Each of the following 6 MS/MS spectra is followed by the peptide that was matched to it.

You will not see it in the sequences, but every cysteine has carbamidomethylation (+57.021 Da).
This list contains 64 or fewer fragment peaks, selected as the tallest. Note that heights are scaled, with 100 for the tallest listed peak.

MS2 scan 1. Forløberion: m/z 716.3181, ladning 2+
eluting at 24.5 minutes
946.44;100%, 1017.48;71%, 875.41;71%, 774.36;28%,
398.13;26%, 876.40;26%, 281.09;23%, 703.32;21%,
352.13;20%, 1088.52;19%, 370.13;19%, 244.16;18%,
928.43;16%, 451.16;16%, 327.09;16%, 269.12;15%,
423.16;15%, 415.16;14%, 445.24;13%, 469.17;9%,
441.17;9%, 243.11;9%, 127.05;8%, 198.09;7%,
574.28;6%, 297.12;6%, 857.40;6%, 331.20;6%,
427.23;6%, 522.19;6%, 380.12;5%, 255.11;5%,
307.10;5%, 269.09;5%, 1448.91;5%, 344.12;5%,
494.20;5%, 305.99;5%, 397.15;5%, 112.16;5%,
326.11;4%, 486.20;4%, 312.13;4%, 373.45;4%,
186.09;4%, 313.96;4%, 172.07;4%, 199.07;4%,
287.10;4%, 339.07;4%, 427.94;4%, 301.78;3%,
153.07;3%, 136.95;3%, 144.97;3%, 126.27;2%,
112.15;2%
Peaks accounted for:
244.16: y2 +PK
331.20: y3 +S
445.24: y4 +N
574.28: y5 +E
703.32: y6 +E
774.36: y7 +A
875.41: y8 +T
946.44: y9 +A
1017.48: y10 +A
1088.52: y11 +A
344.12: b4
415.16: b5 +A
427.23: y4-H2O
857.40: y8-H2O
928.43: y9-H2O
326.11: b4-H2O
327.09: b4-NH3
397.15: b5-H2O
398.13: b5-NH3
469.17: b6-NH3
172.07: internal GN
186.09: internal NA
243.11: internal GNA
287.10: internal N[Deamidated]GN
Hits: {"GN[Deamidated]GNAAATAEENSPK": 0.95}
Chemical formula: C56H90N18O26 | Calculated mass: 1430.6274 Da | Bond coverage: 10 of 14 | Protein's organism: Homo sapiens | Order not fixed by the main ion series: G1-N4, P14-K15

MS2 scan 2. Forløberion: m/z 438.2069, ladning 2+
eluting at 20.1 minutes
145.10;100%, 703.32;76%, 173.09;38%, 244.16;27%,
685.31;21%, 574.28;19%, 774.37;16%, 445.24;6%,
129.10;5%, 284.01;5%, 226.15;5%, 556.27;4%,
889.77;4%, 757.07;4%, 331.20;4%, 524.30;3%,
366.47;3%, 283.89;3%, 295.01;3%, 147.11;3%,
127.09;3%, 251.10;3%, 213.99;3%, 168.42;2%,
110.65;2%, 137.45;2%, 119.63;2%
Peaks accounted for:
147.11: y1 +K
244.16: y2 +P
331.20: y3 +S
445.24: y4 +N
574.28: y5 +E
703.32: y6 +E
774.37: y7 +A
173.09: b2 +TA
129.10: y1-H2O
226.15: y2-H2O
556.27: y5-H2O
685.31: y6-H2O
145.10: a2
Hits: {"TAEENSPK": 0.99}
Chemical formula: C35H58N10O16 | Calculated mass: 874.4032 Da | Bond coverage: 7 of 7 | Protein's organism: Homo sapiens | Order not fixed by the main ion series: none

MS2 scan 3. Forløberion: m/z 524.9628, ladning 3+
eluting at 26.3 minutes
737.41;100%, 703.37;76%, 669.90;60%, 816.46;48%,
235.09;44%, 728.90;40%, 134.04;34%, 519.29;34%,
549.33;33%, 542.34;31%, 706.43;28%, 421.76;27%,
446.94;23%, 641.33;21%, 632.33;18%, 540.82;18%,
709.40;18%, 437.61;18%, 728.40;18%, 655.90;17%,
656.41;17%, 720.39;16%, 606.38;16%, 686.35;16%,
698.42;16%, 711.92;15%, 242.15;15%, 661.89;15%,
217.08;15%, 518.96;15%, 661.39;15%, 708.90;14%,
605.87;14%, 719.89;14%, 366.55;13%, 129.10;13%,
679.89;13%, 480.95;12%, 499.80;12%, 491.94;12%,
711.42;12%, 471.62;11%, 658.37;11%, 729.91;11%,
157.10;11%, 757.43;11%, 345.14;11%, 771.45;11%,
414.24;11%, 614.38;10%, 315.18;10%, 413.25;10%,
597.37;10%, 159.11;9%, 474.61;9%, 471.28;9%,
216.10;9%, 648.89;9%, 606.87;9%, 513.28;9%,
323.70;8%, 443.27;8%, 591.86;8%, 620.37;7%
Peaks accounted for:
134.04: y1 +D
235.09: y2 +T
632.33: y5 +RIQ
703.37: y6 +A
816.46: y7 +L
708.90: y12^2
737.41: y13^2 +G
491.94: y13^3
157.10: b2 +VG
414.24: b4 +TR
542.34: b5 +K
757.43: b7 +SQ
549.33: b10^2 +LAR
605.87: b11^2 +I
669.90: b12^2 +Q
217.08: y2-H2O
345.14: y3-H2O
686.35: y6-NH3
728.40: y13-H2O^2
728.90: y13-NH3^2
540.82: b10-NH3^2
661.39: b12-NH3^2
711.42: b13-H2O^2
711.92: b13-NH3^2
129.10: a2
518.96: parent-H2O^3
519.29: parent-NH3^3
216.10: internal SQ
242.15: internal QL
443.27: internal GTRK
606.38: b11^2+i
661.89: b12-NH3^2+i
Hits: {"VGTRKSQLARIQTD": 0.99}
Chemical formula: C65H117N23O22 | Calculated mass: 1571.8744 Da | Bond coverage: 11 of 13 | Protein's organism: Homo sapiens | Order not fixed by the main ion series: T3-R4, S6-Q7

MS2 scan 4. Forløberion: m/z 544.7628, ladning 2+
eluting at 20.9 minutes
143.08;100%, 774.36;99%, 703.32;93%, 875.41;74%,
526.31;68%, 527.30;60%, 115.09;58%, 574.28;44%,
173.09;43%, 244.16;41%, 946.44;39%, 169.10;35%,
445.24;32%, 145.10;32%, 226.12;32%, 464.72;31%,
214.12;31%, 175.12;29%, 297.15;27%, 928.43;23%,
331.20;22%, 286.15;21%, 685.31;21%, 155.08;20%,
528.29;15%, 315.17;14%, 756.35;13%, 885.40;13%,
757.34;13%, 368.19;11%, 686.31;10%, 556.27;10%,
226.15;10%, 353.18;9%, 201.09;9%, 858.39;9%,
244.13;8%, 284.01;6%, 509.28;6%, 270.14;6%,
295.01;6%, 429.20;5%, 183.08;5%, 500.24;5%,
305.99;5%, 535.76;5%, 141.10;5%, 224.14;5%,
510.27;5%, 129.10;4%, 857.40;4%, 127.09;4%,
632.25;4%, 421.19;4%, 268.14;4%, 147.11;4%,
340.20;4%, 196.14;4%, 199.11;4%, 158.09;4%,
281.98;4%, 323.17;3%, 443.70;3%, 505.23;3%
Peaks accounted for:
147.11: y1 +K
244.16: y2 +P
331.20: y3 +S
445.24: y4 +N
574.28: y5 +E
703.32: y6 +E
774.36: y7 +A
875.41: y8 +T
946.44: y9 +A
143.08: b2 +AA
214.12: b3 +A
315.17: b4 +T
129.10: y1-H2O
226.15: y2-H2O
556.27: y5-H2O
685.31: y6-H2O
756.35: y7-H2O
757.34: y7-NH3
857.40: y8-H2O
429.20: y8-H2O^2
928.43: y9-H2O
464.72: y9-H2O^2
500.24: y10-H2O^2
297.15: b4-H2O
368.19: b5-H2O
115.09: a2
535.76: parent-H2O^2
145.10: internal AT-CO
155.08: internal AT-H2O
173.09: internal AT
183.08: internal AE-H2O
201.09: internal AE
226.12: internal AAT-H2O
244.13: internal AAT
Hits: {"AAATAEENSPK": 0.99}
Chemical formula: C44H73N13O19 | Calculated mass: 1087.5146 Da | Bond coverage: 9 of 10 | Protein's organism: Homo sapiens | Order not fixed by the main ion series: none

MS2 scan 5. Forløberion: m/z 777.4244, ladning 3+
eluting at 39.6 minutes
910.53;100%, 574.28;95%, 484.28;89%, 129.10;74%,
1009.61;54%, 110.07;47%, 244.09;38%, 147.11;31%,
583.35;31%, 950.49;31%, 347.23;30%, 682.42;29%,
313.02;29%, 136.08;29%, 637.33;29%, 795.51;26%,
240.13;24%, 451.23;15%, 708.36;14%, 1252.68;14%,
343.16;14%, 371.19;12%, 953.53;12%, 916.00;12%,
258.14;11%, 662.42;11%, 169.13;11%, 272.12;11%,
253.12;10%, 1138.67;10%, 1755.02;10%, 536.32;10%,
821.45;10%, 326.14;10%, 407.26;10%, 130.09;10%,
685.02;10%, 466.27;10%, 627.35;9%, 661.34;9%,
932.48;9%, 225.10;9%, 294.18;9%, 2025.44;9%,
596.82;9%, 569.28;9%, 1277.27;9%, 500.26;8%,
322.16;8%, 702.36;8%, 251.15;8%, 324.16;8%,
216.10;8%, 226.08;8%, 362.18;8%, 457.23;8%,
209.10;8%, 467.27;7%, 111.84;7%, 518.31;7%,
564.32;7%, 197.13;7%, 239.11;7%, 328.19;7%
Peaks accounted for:
147.11: y1 +K
347.23: y3 +SL
484.28: y4 +H
583.35: y5 +V
682.42: y6 +V
795.51: y7 +L
910.53: y8 +D
1009.61: y9 +V
1252.68: y11 +NE
916.00: y16^2
258.14: b2 +KE
500.26: b4 +LE
637.33: b5 +H
708.36: b6 +A
821.45: b7 +L
950.49: b8 +E
596.82: b10^2 +KN
661.34: b11^2 +E
129.10: y1-H2O
130.09: y1-NH3
466.27: y4-H2O
240.13: b2-H2O
932.48: b8-H2O
702.36: b12-NH3^2
209.10: internal HA
216.10: internal NE-CO
225.10: internal HS
226.08: internal NE-H2O
244.09: internal NE
324.16: internal VHS
328.19: internal VDL
343.16: internal NEV
451.23: internal LEHA
110.07: immonium H
Hits: {"KELEHALEKNEVDLVVHSLK": 0.99}
Chemical formula: C103H172N28O33 | Calculated mass: 2329.2642 Da | Bond coverage: 16 of 19 | Protein's organism: Homo sapiens | Order not fixed by the main ion series: K1-E2, L3-E4, S18-L19

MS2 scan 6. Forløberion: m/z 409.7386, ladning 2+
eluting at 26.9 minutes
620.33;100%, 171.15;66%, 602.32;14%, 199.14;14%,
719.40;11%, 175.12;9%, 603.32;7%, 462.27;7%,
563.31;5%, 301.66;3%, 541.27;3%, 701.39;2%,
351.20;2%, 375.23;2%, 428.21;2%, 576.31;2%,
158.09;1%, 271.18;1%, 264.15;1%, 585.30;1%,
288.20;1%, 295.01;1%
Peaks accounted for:
175.12: y1 +R
288.20: y2 +L
375.23: y3 +S
462.27: y4 +S
563.31: y5 +T
620.33: y6 +G
719.40: y7 +V
199.14: b2 +VV
158.09: y1-NH3
271.18: y2-NH3
602.32: y6-H2O
301.66: y6-H2O^2
701.39: y7-H2O
351.20: y7-H2O^2
171.15: a2
Hits: {"VVGTSSLR": 0.99}
Chemical formula: C34H63N11O12 | Calculated mass: 817.4658 Da | Bond coverage: 7 of 7 | Protein's organism: Homo sapiens | Order not fixed by the main ion series: none

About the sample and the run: Taxon: Homo sapiens. Tandem mass spectra were obtained by HCD.